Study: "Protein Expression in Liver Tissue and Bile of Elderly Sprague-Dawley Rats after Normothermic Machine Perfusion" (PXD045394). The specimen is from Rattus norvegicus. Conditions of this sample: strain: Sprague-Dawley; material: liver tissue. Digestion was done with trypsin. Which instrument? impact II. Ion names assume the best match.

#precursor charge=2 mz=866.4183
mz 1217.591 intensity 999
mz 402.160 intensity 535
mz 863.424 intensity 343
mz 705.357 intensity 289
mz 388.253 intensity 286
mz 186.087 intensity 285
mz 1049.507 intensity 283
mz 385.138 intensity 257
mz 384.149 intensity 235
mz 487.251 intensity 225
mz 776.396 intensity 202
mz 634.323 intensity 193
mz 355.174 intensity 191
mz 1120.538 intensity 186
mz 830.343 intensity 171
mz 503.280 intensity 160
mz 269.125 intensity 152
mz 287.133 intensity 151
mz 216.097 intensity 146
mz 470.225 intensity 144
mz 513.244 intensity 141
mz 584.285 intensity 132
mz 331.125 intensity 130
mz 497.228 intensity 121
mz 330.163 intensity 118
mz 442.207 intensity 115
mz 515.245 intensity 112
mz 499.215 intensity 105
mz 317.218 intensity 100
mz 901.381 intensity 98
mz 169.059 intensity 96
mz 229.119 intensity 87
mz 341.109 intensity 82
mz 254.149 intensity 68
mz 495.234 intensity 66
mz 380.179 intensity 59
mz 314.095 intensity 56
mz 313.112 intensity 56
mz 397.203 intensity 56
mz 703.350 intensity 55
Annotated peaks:
m/z 317.22: y3
m/z 388.25: y4
m/z 503.28: y5
m/z 634.32: y6
m/z 705.36: y7
m/z 776.40: y8
m/z 863.42: y9
m/z 1049.51: y10
m/z 1120.54: y11
m/z 1217.59: y12
m/z 186.09: b2
m/z 287.13: b3
m/z 402.16: b4
m/z 515.25: b5
m/z 169.06: b2-NH3
m/z 269.13: b3-H2O
m/z 384.15: b4-H2O
m/z 385.14: b4-NH3
m/z 497.23: b5-H2O
m/z 487.25: a5
m/z 216.10: int NT
m/z 229.12: int DL
m/z 313.11: int NTD-H2O
m/z 330.16: int TDL
m/z 331.13: int NTD
m/z 355.17: int PAW
m/z 397.20: int DLPA
m/z 442.21: int PAWS
m/z 513.24: int PAWSA
Possible peptides: {"ANTDLPAWSAAMDAGLK": "99%"}
Modified residues: none
Chemical formula: C75H118N20O25S
Monoisotopic mass: 1730.8298 Da
Precursor mass error: -4.5 ppm
Share of listed intensity explained: 86%
Backbone bonds with an ion: 13 of 16
Protein match: Triokinase/FMN cyclase (Tkfc, Q4KLZ6)
Location: 464-480
Species: Rattus norvegicus
Stretches of unproven order: A1-N2, G15-K17